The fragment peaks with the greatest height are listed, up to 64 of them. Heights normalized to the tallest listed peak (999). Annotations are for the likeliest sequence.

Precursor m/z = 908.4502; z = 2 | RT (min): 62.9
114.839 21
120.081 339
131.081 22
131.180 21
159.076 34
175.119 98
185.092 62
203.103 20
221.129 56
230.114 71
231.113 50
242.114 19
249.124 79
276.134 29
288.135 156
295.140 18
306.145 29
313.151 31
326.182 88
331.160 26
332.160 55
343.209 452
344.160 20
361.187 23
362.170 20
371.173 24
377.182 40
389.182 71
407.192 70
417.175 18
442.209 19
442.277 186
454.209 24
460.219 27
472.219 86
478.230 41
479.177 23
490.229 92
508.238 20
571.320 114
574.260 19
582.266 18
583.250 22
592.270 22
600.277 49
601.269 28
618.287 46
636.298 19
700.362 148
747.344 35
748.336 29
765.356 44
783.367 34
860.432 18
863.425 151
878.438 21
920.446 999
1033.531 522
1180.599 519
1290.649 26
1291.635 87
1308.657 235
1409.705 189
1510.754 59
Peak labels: y8 (920.446), y9 (1033.531), y10 (1180.599), y3 (343.209), imm F (120.081), y11 (1308.657), y12 (1409.705), y4 (442.277), b3-H2O (288.135), y7 (863.425), y6 (700.362), y5 (571.320), y1 (175.119), b5-H2O (490.229), y3-NH3 (326.182), y11-NH3 (1291.635), int. TF (249.124), b4-H2O (389.182), int. TQ (230.114), b4 (407.192), int. TT-H2O (185.092), y13 (1510.754), int. TF-CO (221.129), int. TF-H2O (231.113), b6-H2O (618.287), b7-H2O (765.356), int. FTTQ (478.230), int. TQF (377.182), b7 (783.367), b2 (159.076), int. TTQ-H2O (313.151), int. QF (276.134), b3 (306.145), y11-H2O (1290.649), int. TTQ (331.160), int. GYEE (479.177), a2 (131.081), b8-H2O (878.438), b5 (508.238), int. TT (203.103), b6 (636.298)
Plausible peptides:
#1 GTFTTQFIGYEEVPAR (99%)
Modified residues: none
Chemical formula: C83H122N20O26
Share of listed intensity explained: 90%
Bonds covered: 13 of 15
Taxon: Dehalobacter restrictus
Neutral mass: 1814.886 Da

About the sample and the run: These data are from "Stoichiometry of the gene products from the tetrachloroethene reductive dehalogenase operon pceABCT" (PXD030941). This one is from Dehalobacter restrictus. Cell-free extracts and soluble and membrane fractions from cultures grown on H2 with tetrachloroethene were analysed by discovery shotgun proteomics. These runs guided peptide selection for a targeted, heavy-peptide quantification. Enzyme used for proteolysis: trypsin. Acquired on Orbitrap Exploris 480 with HCD.